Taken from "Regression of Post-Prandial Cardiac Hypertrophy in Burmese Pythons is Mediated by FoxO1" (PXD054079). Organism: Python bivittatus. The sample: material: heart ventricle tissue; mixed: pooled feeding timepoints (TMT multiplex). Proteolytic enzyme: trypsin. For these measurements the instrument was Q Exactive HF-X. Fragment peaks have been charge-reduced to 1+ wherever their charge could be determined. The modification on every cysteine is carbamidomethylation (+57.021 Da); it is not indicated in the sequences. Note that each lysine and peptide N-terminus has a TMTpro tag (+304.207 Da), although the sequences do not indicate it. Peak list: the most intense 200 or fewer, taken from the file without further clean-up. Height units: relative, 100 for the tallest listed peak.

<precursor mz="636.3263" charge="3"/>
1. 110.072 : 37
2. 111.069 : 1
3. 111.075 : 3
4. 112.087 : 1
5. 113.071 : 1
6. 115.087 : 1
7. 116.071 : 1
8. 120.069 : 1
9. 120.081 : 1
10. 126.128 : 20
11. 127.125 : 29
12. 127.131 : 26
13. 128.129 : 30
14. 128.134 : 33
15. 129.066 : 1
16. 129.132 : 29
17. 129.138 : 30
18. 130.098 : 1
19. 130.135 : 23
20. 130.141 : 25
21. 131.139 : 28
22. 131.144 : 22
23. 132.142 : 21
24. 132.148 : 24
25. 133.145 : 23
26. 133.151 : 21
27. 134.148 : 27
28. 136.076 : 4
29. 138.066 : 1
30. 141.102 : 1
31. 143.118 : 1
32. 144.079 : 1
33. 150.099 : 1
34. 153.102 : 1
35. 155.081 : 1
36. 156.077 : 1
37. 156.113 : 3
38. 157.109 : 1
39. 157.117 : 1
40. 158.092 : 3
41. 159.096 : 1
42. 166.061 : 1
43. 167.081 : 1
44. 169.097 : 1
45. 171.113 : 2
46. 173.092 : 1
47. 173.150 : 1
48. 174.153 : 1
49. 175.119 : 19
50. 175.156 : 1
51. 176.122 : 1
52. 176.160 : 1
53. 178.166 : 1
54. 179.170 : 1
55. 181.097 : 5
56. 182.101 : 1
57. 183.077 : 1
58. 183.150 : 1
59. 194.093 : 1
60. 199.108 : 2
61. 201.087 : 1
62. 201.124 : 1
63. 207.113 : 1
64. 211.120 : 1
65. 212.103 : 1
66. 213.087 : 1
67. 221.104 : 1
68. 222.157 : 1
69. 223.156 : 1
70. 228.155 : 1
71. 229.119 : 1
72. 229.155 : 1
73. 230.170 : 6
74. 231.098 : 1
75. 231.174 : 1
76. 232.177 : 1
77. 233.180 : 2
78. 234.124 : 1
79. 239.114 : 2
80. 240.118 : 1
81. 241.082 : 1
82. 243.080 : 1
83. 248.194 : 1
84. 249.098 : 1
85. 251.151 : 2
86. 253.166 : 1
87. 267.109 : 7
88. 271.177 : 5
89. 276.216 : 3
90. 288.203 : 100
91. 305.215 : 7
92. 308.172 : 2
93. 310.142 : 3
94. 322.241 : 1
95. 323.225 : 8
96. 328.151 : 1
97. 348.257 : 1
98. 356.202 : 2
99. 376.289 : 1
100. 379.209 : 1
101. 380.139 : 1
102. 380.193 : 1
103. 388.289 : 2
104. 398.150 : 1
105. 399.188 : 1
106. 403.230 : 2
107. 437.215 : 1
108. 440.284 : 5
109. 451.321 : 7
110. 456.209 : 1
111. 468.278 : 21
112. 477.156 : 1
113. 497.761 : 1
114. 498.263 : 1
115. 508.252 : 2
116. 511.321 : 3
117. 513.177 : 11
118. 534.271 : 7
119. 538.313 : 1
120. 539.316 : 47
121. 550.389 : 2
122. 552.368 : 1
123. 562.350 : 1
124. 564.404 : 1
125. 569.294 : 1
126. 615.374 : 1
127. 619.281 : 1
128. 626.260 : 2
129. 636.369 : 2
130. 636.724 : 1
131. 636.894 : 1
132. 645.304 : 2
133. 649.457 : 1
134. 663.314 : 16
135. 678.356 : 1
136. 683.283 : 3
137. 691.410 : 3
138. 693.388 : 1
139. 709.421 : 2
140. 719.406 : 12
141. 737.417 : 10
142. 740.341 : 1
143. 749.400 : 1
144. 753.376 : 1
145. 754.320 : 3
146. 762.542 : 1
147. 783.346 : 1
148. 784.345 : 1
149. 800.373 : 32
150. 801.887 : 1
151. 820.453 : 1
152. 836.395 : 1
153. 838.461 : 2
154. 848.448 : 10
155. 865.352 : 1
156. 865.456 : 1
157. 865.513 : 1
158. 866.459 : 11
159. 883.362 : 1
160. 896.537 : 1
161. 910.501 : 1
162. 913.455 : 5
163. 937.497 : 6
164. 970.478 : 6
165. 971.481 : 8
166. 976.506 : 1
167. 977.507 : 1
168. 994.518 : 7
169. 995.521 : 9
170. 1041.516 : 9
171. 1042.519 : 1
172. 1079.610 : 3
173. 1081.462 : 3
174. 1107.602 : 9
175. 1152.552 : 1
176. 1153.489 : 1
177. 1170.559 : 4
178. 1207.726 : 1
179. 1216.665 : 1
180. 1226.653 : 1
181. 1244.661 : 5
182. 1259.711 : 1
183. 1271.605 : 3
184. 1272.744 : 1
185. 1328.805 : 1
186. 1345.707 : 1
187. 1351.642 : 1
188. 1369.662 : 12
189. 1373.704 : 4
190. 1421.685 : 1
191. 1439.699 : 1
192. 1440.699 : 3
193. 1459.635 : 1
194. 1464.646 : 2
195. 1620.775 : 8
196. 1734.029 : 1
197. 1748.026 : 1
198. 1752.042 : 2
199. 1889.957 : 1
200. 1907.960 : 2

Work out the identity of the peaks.
175.119 [y1]; 288.203 [y2]; 403.230 [y3]; 534.271 [y4]; 663.314 [y5]; 800.373 [y6]; 913.455 [y7]; 970.478 [y8]; 1041.516 [y9]; 1170.559 [y10]; 1271.605 [y11]; 1439.699 [y13]; 468.278 [b1]; 539.316 [b2]; 737.417 [b4]; 866.459 [b5]; 937.497 [b6]; 994.518 [b7]; 1107.602 [b8]; 1244.661 [b9]; 1373.704 [b10]; 157.109 [y1-H2O]; 158.092 [y1-NH3]; 271.177 [y2-NH3]; 645.304 [y5-H2O]; 783.346 [y6-NH3]; 1152.552 [y10-H2O]; 1351.642 [y12-NH3]; 1421.685 [y13-H2O]; 719.406 [b4-H2O]; 848.448 [b5-H2O]; 976.506 [b7-H2O]; 1226.653 [b9-H2O]; 678.356 [b10-H2O 2+]; 440.284 [a1]; 511.321 [a2]; 709.421 [a4]; 838.461 [a5]; 1079.610 [a8]; 1216.665 [a9]; 1345.707 [a10]; 129.066 [int AG]; 141.102 [int AP-CO]; 143.118 [int GL-CO]; 169.097 [int AP]; 171.113 [int GL]; 173.092 [int EA-CO]; 181.097 [int PT-H2O]; 183.077 [int EA-H2O]; 199.108 [int PT]; 201.087 [int EA]; 201.124 [int DI-CO]; 213.087 [int TE-H2O]; 223.156 [int LH-CO]; 229.119 [int DI]; 231.098 [int TE]; 239.114 [int HE-CO]; 249.098 [int HE-H2O]; 251.151 [int LH]; 267.109 [int HE]; 308.172 [int GLH]; 310.142 [int PTE-H2O]; 328.151 [int PTE]; 379.209 [int AGLH]; 380.139 [int HEM-H2O]; 380.193 [int LHE]; 398.150 [int HEM]; 399.188 [int APTE]; 437.215 [int GLHE]; 456.209 [int PTEAG]; 513.177 [int HEMD]; 569.294 [int PTEAGL]; 110.072 [imm H]; 112.087 [imm R-NH3]; 136.076 [imm Y]; 305.215 [tag ion]; 126.128 [reporter]; 127.125 [reporter]; 127.131 [reporter]; 128.129 [reporter]; 128.134 [reporter]; 129.132 [reporter]; 129.138 [reporter]; 130.135 [reporter]; 130.141 [reporter]; 131.139 [reporter]; 131.144 [reporter]; 132.142 [reporter]; 132.148 [reporter]; 133.145 [reporter]; 133.151 [reporter]; 134.148 [reporter]; 111.075 [imm H M+1]; 159.096 [y1-NH3 M+1]; 176.122 [y1 M+1]; 182.101 [int PT-H2O M+1]; 240.118 [int HE-CO M+1]; 977.507 [b7-H2O M+1]; 1042.519 [y9 M+1]

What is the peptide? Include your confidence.
YAPTEAGLHEMDIR
Match probability: 99%

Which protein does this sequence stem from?
Filamin-A isoform X1 (FLNA, A0A9F2N943), residues 1840 to 1853.

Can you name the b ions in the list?
b1, b2, b4, b5, b6, b7, b8, b9 and b10.